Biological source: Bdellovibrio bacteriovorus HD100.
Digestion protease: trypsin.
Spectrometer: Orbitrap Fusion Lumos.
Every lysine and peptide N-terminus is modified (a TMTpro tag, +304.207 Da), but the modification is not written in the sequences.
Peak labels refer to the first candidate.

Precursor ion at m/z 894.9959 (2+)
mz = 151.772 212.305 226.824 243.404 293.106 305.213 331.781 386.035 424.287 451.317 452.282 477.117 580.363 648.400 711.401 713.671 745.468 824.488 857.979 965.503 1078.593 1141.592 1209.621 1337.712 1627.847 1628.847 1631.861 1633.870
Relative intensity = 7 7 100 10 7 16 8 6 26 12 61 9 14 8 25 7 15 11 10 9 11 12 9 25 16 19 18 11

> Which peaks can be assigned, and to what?
y1 +K 451.317, y2 +E 580.363, y3 +M 711.401, y4 +I 824.488, y7 +MDA 1141.592, y9 +PV 1337.712, b1 +F 452.282, b3 +PV 648.400, b6 +MDA 965.503, b7 +I 1078.593, b8 +M 1209.621, a1 424.287, intact tag 305.213

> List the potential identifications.
FPVMDAIMEK (very high, 99%)

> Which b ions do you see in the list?
b1, b3, b6, b7 and b8.

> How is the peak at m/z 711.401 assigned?
m/z 711.401 is y3: the last 3 residues (MEK), charge 1+.